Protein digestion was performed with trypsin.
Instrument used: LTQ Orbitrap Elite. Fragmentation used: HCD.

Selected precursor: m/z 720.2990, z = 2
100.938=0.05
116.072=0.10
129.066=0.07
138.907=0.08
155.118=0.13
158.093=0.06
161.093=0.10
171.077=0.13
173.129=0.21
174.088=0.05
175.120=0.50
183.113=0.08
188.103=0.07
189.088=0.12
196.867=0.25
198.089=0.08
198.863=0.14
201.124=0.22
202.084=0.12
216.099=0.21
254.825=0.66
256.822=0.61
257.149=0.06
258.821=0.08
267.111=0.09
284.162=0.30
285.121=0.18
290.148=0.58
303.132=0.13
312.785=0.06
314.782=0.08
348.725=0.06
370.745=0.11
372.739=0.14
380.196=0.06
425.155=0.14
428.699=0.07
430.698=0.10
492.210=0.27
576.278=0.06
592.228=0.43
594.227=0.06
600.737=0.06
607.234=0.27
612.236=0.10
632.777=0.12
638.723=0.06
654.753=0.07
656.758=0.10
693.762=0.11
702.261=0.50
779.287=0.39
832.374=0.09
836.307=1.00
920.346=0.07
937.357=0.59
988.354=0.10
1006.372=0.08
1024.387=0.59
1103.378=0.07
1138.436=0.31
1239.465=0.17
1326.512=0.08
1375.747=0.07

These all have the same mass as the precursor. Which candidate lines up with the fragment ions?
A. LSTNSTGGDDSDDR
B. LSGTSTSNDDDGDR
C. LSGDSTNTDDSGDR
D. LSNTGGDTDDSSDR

Candidate A. How many b and y ions match? 12 for A, 5 for B, 5 for C and 6 for D.

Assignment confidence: high, 99%
Fragment matches: y8 (836.31), y9 (937.36), y10 (1024.39), y2 (290.15), y1 (175.12), y7 (779.29), y11 (1138.44), b3-H2O (284.16), y5 (607.23), y4 (492.21), b2 (201.12), int. TN (216.10), a2 (173.13), int. STN-H2O (285.12), y12 (1239.47), int. STN (303.13), int. ST-H2O (171.08), int. ST (189.09), int. NS (202.08), int. ST-CO (161.09), b2-H2O (183.11), y10-H2O (1006.37), y13 (1326.51), int. TN-H2O (198.09), int. TN-CO (188.10), y13-H2O++ (654.75), y1-NH3 (158.09), int. NS-CO (174.09)